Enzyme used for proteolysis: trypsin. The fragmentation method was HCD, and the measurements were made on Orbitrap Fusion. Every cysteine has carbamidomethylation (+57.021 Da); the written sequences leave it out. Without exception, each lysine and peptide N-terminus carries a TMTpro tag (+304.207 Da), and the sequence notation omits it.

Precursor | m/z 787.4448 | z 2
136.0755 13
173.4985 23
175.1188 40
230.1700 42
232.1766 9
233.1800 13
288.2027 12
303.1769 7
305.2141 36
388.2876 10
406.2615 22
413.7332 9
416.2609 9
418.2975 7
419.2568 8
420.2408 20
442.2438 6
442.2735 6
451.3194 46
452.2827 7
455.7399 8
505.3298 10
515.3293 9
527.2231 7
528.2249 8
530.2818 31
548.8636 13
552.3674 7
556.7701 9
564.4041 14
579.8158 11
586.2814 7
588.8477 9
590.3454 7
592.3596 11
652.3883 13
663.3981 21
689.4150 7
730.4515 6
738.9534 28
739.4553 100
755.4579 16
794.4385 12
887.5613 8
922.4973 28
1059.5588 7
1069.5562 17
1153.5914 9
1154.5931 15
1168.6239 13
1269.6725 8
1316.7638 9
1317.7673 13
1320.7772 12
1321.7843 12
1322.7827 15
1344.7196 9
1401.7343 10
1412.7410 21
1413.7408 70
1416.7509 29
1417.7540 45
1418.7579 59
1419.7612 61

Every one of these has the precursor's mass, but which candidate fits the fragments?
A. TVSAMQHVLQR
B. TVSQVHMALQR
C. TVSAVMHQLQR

TVSAMQHVLQR, option A. The b and y ion matches total 16 for A, 9 for B and 10 for C.

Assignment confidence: 99%
Peak annotations: 175.1188 [y1], 303.1769 [y2], 305.2141 [tag ion], 406.2615 [b1], 416.2609 [y3], 505.3298 [b2], 515.3293 [y4], 530.2818 [b7++], 579.8158 [b8++], 592.3596 [b3], 652.3883 [y5], 663.3981 [b4], 794.4385 [b5], 922.4973 [b6], 1059.5588 [b7], 1069.5562 [y9], 1168.6239 [y10]